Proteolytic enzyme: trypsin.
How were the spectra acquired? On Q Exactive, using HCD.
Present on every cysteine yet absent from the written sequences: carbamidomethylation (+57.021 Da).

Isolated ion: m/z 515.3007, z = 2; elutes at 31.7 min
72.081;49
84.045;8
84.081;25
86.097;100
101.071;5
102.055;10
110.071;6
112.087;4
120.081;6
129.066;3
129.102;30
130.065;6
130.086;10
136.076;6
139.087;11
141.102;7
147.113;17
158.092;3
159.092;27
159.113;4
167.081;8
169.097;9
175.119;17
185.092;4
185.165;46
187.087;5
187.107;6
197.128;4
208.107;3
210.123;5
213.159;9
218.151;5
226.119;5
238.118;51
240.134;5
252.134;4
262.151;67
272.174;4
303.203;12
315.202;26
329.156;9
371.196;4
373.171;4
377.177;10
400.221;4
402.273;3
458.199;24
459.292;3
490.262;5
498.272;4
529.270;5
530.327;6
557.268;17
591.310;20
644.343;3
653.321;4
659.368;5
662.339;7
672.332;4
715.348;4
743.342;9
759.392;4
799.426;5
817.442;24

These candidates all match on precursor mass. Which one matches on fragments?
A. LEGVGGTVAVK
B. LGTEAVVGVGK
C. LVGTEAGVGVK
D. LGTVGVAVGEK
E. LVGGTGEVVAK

Selected: C, LVGTEAGVGVK. b and y ions matched to peaks: 1 for A, 4 for B, 8 for C, 2 for D and 4 for E.

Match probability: 99%
Peak assignments: 147.11: y1 +K | 303.20: y3 +GV | 402.27: y4 +V | 459.29: y5 +G | 530.33: y6 +A | 659.37: y7 +E | 817.44: y9 +GT | 213.16: b2 +LV | 129.10: y1-H2O | 130.09: y1-NH3 | 799.43: y9-H2O | 400.22: y9-H2O(2+) | 185.17: a2 | 72.08: V immonium | 84.05: E-H2O immonium | 84.08: K-NH3 immonium | 86.10: L/I immonium | 102.06: E immonium